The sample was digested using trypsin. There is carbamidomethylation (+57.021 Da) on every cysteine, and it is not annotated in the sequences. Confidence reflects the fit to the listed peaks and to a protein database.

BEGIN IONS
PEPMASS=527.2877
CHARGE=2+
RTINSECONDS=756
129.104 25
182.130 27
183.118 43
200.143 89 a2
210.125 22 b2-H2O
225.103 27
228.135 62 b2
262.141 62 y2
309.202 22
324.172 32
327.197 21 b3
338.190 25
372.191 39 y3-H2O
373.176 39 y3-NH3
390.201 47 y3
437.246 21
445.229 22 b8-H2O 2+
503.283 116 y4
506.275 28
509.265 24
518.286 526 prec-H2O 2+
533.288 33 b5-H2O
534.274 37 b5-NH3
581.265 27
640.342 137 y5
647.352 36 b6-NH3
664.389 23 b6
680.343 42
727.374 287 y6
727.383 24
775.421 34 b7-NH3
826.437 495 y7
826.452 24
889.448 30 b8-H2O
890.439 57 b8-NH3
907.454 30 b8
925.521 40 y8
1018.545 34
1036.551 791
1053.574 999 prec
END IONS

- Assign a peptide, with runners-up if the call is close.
  1) QVVSHLQDK [0.99]

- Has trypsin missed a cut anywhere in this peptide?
  The peptide contains none.

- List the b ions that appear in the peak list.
  b2, b3, b6 and b8.

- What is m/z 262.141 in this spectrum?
  Peak at m/z 262.141, assigned y2: the last 2 residues (DK), charge 1+.

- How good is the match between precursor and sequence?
  The expected m/z is 527.2880, making the error -0.6 ppm.